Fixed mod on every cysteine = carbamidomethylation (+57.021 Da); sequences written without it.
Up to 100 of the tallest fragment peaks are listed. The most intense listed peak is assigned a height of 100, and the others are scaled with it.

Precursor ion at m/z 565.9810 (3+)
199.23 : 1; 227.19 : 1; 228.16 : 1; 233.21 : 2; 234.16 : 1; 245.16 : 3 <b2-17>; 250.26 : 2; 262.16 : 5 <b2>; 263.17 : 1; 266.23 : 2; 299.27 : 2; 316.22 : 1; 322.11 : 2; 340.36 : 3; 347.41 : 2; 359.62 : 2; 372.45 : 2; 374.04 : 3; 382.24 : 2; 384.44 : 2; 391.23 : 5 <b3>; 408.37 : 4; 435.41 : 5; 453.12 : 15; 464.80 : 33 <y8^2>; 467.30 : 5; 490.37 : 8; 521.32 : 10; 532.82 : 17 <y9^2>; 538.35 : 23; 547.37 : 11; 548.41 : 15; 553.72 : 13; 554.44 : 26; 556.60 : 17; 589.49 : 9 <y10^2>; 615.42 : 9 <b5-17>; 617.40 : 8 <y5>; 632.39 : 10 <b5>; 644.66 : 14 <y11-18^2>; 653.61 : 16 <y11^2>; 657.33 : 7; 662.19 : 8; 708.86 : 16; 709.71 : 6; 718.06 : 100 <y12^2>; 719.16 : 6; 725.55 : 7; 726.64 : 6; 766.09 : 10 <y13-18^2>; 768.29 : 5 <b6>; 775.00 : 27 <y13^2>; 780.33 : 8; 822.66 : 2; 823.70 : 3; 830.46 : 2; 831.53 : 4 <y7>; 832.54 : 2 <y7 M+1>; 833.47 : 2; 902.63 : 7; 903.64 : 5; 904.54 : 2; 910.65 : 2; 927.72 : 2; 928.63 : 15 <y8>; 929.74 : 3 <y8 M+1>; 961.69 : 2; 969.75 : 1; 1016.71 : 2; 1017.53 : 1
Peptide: FNEQLK(+8)PLTADYLK(+8)
Est. probability: 0.99
Mods: a heavy SILAC label on K6 and a heavy SILAC label on K14 | Molecular formula: C66[13C]12H122N14[15N]4O23 | Theoretical neutral mass: 1694.9214 Da | Error: -0.1 ppm | Explained intensity: 51% | Cleavages seen: 8 of 13 | Species: Staphylococcus aureus | Observed mass: 1694.921 Da | Residues whose order the peaks leave open: L8-T9, A10-K14

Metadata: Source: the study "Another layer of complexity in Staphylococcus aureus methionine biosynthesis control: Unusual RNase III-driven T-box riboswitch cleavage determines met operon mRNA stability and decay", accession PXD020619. Taxon: Staphylococcus aureus subsp. aureus str. Newman. Recorded for this sample: strain: Newman; material: cells; medium: chemically defined medium without methionine; treatment: methionine addition after methionine deprivation; dose: 10 mM methionine. Protease: trypsin. Expect fragment mass errors of up to 0.5 m/z.